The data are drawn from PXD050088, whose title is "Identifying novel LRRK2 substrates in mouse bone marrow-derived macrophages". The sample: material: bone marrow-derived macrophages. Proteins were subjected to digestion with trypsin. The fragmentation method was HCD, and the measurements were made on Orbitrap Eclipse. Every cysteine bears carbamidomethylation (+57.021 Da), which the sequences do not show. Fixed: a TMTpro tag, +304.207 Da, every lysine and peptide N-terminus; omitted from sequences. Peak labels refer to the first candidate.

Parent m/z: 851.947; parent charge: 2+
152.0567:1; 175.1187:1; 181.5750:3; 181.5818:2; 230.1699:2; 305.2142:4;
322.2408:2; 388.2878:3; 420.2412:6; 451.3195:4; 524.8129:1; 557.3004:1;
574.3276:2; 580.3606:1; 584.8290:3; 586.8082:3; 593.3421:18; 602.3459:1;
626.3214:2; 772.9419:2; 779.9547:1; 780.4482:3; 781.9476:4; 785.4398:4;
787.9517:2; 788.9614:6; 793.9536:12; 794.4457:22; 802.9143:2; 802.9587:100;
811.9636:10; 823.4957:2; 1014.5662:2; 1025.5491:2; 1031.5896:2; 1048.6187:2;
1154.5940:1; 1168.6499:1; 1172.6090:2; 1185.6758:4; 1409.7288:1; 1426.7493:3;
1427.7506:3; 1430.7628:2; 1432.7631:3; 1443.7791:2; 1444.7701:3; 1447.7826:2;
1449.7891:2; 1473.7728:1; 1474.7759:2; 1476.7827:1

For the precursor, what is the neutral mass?
1701.879 Da; that is (m/z − 1.00728) times 2.

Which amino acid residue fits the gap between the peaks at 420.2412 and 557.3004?
The difference is 137.0592, which corresponds to histidine (H), residue mass 137.0589.

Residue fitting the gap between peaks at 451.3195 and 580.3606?
That is a gap of 129.0411, so it matches glutamate (E) (residue mass 129.0426).

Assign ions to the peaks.
y1	451.3195
y2	580.3606
y4	823.4957
b1	420.2412
b2	557.3004
y6-H3PO4	1048.6187
y6-H3PO4++	524.8129
y7-H3PO4	1185.6758
y7-H3PO4++	593.3421
b3-H3PO4	626.3214
b6-H3PO4	1025.5491
b7-H3PO4	1154.5940
p-H3PO4++	802.9587
cleaved tag	305.2142

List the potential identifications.
DHS[Phospho]RSREK (0.98)

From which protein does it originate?
Cleavage and polyadenylation specificity factor subunit 6 (Cpsf6, Q6NVF9), residues 498 to 505.

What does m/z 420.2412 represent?
The signal at m/z 420.2412 is annotated b1: the first residue (D), charge 1+.

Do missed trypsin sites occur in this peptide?
Yes, 2; the enzyme did not cut after R4 and R6.

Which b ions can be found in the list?
b1 and b2.